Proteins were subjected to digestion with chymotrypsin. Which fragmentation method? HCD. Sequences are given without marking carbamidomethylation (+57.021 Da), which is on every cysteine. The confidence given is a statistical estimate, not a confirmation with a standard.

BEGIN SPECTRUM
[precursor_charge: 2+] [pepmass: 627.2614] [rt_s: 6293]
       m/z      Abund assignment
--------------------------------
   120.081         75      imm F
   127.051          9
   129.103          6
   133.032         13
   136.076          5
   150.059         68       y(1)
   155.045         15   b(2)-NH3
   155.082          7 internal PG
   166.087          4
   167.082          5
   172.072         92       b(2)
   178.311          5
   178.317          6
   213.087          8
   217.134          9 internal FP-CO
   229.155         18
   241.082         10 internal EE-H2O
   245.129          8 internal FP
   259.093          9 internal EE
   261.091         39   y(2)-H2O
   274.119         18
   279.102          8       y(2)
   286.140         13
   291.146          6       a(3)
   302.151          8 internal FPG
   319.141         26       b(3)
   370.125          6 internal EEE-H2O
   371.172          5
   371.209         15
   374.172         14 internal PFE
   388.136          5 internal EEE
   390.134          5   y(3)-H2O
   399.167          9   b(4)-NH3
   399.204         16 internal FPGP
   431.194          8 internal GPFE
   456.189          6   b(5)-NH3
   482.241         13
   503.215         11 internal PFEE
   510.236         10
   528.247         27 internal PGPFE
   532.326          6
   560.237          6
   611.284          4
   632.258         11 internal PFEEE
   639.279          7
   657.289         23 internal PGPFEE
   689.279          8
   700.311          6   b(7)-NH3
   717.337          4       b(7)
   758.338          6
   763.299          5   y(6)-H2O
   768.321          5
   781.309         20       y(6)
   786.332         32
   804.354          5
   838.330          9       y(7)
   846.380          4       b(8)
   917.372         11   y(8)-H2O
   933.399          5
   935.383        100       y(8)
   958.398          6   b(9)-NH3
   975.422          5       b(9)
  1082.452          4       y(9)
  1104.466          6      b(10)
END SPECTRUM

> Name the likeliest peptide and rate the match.
GNFPGPFEEEM
Probability: 99%

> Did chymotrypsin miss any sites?
1 skipped, after F7.

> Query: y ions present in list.
y1, y2, y6, y7, y8 and y9.